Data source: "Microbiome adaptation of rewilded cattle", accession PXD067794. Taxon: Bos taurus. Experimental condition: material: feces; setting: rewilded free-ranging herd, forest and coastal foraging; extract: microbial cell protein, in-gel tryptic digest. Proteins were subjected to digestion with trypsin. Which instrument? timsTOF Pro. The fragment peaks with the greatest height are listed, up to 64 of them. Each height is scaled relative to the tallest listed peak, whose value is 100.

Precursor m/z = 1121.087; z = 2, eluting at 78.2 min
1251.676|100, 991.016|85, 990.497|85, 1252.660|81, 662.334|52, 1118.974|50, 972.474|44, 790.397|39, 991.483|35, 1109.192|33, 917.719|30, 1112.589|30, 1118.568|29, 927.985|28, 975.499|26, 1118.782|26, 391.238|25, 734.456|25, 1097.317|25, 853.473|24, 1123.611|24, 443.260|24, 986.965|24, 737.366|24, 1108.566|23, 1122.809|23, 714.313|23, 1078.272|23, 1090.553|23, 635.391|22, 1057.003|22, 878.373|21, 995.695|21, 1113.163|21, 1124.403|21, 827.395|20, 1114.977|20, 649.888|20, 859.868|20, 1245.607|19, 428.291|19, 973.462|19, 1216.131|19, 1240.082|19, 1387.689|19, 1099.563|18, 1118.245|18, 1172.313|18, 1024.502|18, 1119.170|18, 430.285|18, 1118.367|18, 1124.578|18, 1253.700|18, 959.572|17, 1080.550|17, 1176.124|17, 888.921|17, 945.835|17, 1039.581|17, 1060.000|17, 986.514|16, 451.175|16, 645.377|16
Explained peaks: nothing assigned
Best match: not identified
Measured neutral mass: 2240.159 Da